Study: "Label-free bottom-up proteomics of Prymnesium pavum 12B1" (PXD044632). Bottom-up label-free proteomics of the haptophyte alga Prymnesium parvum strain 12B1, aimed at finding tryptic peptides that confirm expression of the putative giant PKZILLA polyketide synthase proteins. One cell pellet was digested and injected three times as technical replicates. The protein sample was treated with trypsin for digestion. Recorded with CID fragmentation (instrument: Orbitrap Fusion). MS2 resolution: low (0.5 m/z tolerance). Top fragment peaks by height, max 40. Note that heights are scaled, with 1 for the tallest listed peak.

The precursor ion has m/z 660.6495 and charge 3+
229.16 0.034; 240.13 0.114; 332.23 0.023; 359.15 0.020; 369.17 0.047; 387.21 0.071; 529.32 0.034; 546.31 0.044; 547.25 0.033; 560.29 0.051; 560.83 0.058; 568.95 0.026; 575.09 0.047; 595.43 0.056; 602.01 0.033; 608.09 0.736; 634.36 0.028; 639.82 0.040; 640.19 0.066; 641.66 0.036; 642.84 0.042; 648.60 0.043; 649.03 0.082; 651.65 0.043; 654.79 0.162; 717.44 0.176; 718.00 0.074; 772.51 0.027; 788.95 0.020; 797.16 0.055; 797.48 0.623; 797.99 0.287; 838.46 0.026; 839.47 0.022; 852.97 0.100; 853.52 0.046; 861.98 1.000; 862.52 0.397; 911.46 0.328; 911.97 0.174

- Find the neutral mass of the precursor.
  The value is 1978.927 Da, the product of (m/z − 1.00728) and 3.

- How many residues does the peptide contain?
  Residue count: 18.

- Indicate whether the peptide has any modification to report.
  Yes. Reportable: carbamidomethylation on C5.

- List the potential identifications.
  1. GTVEC[+57.0215]DEASQMLIVDGKK: 99%

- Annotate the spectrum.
  b3-H2O (240.13) | y3 (332.23) | b4-H2O (369.17) | b4 (387.21) | y5 (546.31) | y11 2+ (595.43) | y16 3+ (608.09) | prec-H2O 3+ (654.79) | y13 2+ (717.44) | y7 (772.51) | y14 2+ (797.48) | y15-H2O 2+ (852.97) | y15 2+ (861.98) | y16 2+ (911.46)

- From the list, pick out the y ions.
  y3, y5, y7, y11, y13, y14, y15 and y16.

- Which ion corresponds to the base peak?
  Identity of m/z 861.98: y15 2+ - the last 15 residues (ECDEASQMLIVDGKK), charge 2+.